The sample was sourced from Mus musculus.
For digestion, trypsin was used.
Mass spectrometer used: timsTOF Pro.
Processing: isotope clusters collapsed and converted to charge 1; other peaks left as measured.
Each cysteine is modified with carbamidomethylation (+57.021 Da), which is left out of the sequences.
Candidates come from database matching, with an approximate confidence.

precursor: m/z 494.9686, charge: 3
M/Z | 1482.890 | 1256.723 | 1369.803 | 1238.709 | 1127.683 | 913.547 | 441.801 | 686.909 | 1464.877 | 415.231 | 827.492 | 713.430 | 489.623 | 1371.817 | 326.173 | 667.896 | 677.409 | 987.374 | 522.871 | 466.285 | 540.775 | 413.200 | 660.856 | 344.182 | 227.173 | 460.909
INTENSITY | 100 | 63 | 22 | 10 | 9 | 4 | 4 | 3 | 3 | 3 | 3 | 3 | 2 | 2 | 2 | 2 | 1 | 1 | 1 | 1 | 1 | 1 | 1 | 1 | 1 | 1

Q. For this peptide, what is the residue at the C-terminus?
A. Lysine [K].

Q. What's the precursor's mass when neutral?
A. Neutral mass: 1481.884 Da; formula: (m/z − 1.00728) × 3.

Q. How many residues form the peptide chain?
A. Length: 13 residues.

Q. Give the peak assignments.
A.
ion	m/z
y4	415.231
y7	713.430
y9	913.547
y10	1127.683
y11	1256.723
y12	1369.803
b2	227.173
b7	827.492
y11-H2O	1238.709
p	1482.890
int(EK(hib)-H2O)	326.173
int(EK(hib))	344.182

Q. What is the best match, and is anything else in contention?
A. LLEK(hib)SLGLKPGNK
Chance of being right: 90%

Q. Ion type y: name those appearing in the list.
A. y4, y7, y9, y10, y11 and y12.

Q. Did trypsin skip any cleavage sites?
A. No missed sites.